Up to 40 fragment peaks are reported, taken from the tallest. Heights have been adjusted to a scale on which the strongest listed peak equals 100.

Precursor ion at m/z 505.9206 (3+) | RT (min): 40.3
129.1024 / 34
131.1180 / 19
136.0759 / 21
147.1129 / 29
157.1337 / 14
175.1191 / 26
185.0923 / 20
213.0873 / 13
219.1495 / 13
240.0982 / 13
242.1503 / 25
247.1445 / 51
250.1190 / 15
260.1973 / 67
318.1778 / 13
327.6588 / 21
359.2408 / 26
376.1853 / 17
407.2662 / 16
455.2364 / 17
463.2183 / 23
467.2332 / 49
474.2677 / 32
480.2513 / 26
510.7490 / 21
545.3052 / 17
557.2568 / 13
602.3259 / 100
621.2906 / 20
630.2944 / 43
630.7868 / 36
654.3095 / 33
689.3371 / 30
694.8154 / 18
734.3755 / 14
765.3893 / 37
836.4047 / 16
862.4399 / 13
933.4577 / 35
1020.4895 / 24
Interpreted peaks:
y1 175.1191
y3 359.2408
y4 474.2677
y5 545.3052
y6 602.3259
y7 765.3893
y8 862.4399
y9^2 480.2513
b2 213.0873
b5 557.2568
b6 654.3095
b6^2 327.6588
b7^2 376.1853
a2 185.0923
immonium Y 136.0759
Possible identities: {"DPSKEPPYGADALR": "very strong, 99%"}
Modified residues: none | Bonds covered: 9 of 13 | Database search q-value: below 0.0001 | Neutral mass: 1514.740 Da | Order not fixed by the main ion series: D1-P2, S3-E5, A12-L13
Probable co-eluting peptide: LQQESPFSFHGNK (3+, m/z 506.92): y1 147.1129, b2 242.1503, y3 318.1778, y4 455.2364, y6 689.3371, y7 836.4047, y8 933.4577, y9 1020.4895

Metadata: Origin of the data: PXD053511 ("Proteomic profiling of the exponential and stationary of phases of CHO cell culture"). In terms of species, the sample is from Cricetulus griseus. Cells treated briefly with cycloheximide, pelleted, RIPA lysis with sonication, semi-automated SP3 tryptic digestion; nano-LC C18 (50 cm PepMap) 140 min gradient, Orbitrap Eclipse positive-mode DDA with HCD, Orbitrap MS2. Recorded for this sample: strain: CHO-K1GS (non-antibody producing); material: cell pellet; medium: CD FortiCHO with 4 mM L-glutamine; treatment: cycloheximide before harvest; dose: 100 µg/ml for 5 min; time: 96 h (exponential phase). Protease: trypsin. Fragmentation was carried out by HCD, with Orbitrap Eclipse as the instrument.